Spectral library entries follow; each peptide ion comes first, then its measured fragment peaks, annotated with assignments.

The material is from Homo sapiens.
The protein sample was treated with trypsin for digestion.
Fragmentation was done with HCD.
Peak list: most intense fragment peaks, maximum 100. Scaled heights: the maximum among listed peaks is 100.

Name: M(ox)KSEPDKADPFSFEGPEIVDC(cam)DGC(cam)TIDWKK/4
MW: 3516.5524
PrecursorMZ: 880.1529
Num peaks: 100
102.056 10 imm E
110.073 19
120.082 15 imm F
129.104 100 y1-18
147.114 15 y1
159.093 11 imm W
184.111 10
212.141 20 b2-64
217.136 13 int PF-28
227.105 18 int EP
242.188 13
245.132 11 int PF
275.211 13 y2
276.140 25 b2
284.126 17 int ADP
291.168 17
461.290 31 y3
468.746 10
486.918 19
491.288 17
492.218 19 b4
504.755 20
509.733 50 b9^2
524.613 18
527.251 13 int PDKAD
557.636 17
558.298 8
576.317 18 y4
581.317 29
608.278 11 int PFSFE
609.277 11
631.795 11 b11^2
632.295 13 b11^2 M+1
641.787 12 y10^2
657.354 11
661.337 10
675.313 13 b12^2
689.403 8 y5
699.300 11 y11^2
699.800 11 y11^2 M+1
715.358 9
717.457 11
729.875 20
738.711 14
743.324 11
748.839 16 b13^2
749.342 18 b13^2 M+1
786.415 11
790.450 9 y6
805.381 10 y13^2
813.368 18 b14^2
834.044 13 y21^3
836.462 12
837.405 8
841.876 21 b15^2
845.938 11
846.428 11
864.406 9
871.475 16
875.917 11
876.405 17
877.424 10
918.424 17 y15^2
921.005 10
944.957 12
945.948 9
946.935 33 y16^2
950.458 14
954.453 8
954.928 35 b17^2
955.430 48 b17^2 M+1
986.015 9
987.480 10
993.959 9
1000.474 13
1002.457 8 b18-18^2
1004.465 11
1007.505 27 y8
1009.485 23
1010.157 11
1010.474 21
1011.470 33 b18^2
1012.456 21
1018.459 36 b9
1081.831 12
1084.993 14 y18^2
1086.516 10
1102.510 8
1108.070 10
1108.557 10
1119.529 9
1122.531 13 y9
1128.511 15 y19^2
1167.544 9
1250.583 19
1251.078 32
1282.565 16 y10
1397.595 34 y11
1406.634 11
1496.661 24
Match probability: 99%

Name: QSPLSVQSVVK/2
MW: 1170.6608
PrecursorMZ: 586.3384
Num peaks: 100
101.071 20 a1
102.055 13
104.053 6
120.081 24
126.055 10
129.066 5
129.102 32 y1-18
130.086 20 y1-17
136.075 10
143.118 6
147.113 35 y1
157.097 39
157.133 57
159.076 10
159.113 6
167.081 10
170.092 17
171.076 18
171.112 6
171.149 22
173.128 17
175.119 11
183.112 5
183.149 31
185.092 5
185.128 67
185.165 23
187.107 7
187.144 22
188.103 15 a2
197.128 6
198.087 23 b2-18
199.071 9 b2-17
199.144 10
201.123 13
205.100 34
211.144 15
212.102 12
213.159 7
215.139 9
216.097 16 b2
218.150 5
228.134 5
229.118 8
233.095 11
244.165 11
246.181 7 y2
253.191 5
256.165 7
258.108 6
258.144 7
274.187 10
278.113 6
280.164 6
286.139 5
292.078 12
296.124 13 b3-17
298.175 7
298.212 16
311.170 6
314.170 7
325.186 9
331.659 5
363.199 8
385.208 5
402.271 7
421.242 18
432.281 6 y4
469.768 100
478.226 6
478.792 15 y9^2
485.308 6
500.264 9
517.297 5
560.339 13 y5
577.332 12 precursor-18^2
590.315 5
631.340 7
645.356 14
659.409 6 y6
662.309 14
674.346 8
703.396 7
716.393 10
744.424 5
746.439 28 y7
749.297 7
792.421 5
803.423 19
841.476 27
859.527 7 y8
874.461 23
918.487 12
938.529 27
956.392 5
956.575 25 y9
961.481 10
973.493 11
987.543 5
989.524 16
Match probability: 99%

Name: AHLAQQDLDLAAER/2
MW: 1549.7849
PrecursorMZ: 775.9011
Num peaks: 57
110.071 10 imm H
120.081 2
136.087 3
164.082 2
166.061 7
173.128 1
175.087 1
175.119 11 y1
180.078 1
181.109 12 a2
185.129 2 int LA
192.077 18
208.071 3
209.103 100 b2
223.063 3
227.104 2
251.150 6 int HL
285.011 3
297.084 2
299.062 13
304.175 8 b3-18
313.600 1
322.150 2
322.187 61 b3
334.155 2
350.183 7
355.071 32
359.028 14
371.102 4
375.202 3 y3
393.225 18 b4
410.254 2
429.090 3
446.236 6 y4
492.174 2
521.283 8 b5
559.319 29 y5
649.342 3 b6
657.481 2
674.348 9 y6
740.378 17 y13^2
758.379 12
764.361 3 b7
766.887 2 precursor-18^2
767.383 6 precursor-17^2
787.426 18 y7
837.891 3
902.461 20 y8
940.562 2
992.457 5
1013.500 2 y9-17
1030.515 23 y9
1141.557 13 y10-17
1158.572 25 y10
1211.960 2
1229.612 64 y11
1342.696 58 y12
Match probability: 99%

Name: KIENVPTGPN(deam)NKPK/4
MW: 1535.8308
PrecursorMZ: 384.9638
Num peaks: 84
120.080 2
127.086 2
129.053 4
129.102 23 y1-18
132.259 2
136.076 3
142.653 2
147.112 5 y1
149.044 10
153.994 2
155.080 2
167.055 29
169.047 15
171.112 17
181.097 2
198.123 4
199.057 4
199.107 5
207.034 2
208.012 3
213.087 3
213.992 9
221.084 13
225.042 100
225.159 3 b2-17
226.043 13
226.119 3
226.153 4 y2-18
227.021 11
228.021 3
231.018 2
237.990 13
238.119 5 int PTG-18
239.094 90
239.161 27
242.186 3 b2
243.138 2 b4^2
243.655 4 y4^2
244.165 22 y2
249.089 3
250.986 4
255.992 3
256.127 4 int PTG
270.162 2
278.676 3
281.048 3
281.980 14
282.959 3
284.008 5
295.102 52
299.007 3
299.060 39
307.002 3
309.154 3
313.113 23
318.507 10 y9^3
327.131 2 int PN(deam)N
327.166 12
332.204 2
341.186 3 y6-17^2
349.695 18 y6^2
372.196 3
372.262 3 y3
378.205 4 y7^2
411.706 3
428.727 3 y8^2
437.250 3
440.250 11
452.611 3
455.227 12 int PN(deam)NK
455.764 3
457.271 3
468.189 3
468.246 61 b4-17
477.254 27 y9^2
485.270 30 b4
486.308 22 y4
543.408 3
584.338 11 b5
601.329 16 y5
698.385 11 y6
755.400 27 y7
856.452 19 y8
1375.705 3
Match probability: 98%

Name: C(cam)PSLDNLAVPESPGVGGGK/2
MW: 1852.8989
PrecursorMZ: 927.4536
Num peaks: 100
101.071 3
120.081 2
126.055 2
129.102 7 y1-18
130.086 2 y1-17
133.043 6 a1
136.075 5
138.055 11
147.112 5 y1
167.081 1
168.065 8
171.112 1 int AV
175.119 8
185.128 1 int LA
187.071 2
189.086 1 int ES-28
201.123 3 int SL
204.086 6
216.133 1
217.081 1 int ES
226.154 1
227.101 1 int PE
228.133 2 int NL
230.095 3 a2
244.092 1
245.075 2
258.090 5 b2
261.155 3 y3
272.171 1
318.176 15 y4
327.111 5 b3-18
343.160 4 int LDN
345.122 14 b3
364.150 1
366.140 3
413.204 6 int PSLD
414.201 1
417.246 1 y5
440.194 4 b4-18
458.206 5 b4
472.202 1
474.268 2 y6
513.265 1
543.275 2
546.288 1
548.192 2
553.306 1
557.291 1
567.276 2 int PESPGV
571.272 2
571.318 27 y7
573.234 9 b5
623.302 2
640.329 5 int PSLDNL
658.351 15 y8
669.264 1 b6-18
670.247 6 b6-17
687.273 4 b6
711.366 1
734.362 1
739.343 1
755.337 1
756.349 1
772.362 4 a7
782.349 2 b7-18
783.333 9 b7-17
793.409 2
800.359 7 b7
810.435 1
837.351 1
840.260 1
854.369 7 b8-17
862.431 1
866.292 1
866.435 3 y10-18
871.396 10 b8
884.445 100 y10
885.533 1
894.394 1
918.444 1 precursor-18^2
918.943 4 precursor-17^2
925.445 1
935.430 1
952.452 5 b9-18
953.443 10 b9-17
970.464 16 b9
983.513 19 y11
987.321 4
1054.550 19 y12
1100.409 4
1167.626 5 y13
1185.555 1
1217.624 2
1280.618 1
1281.669 4 y14
1284.611 1
1396.696 2 y15
1397.697 4
1596.818 1 y17
1832.932 1
Match probability: 99%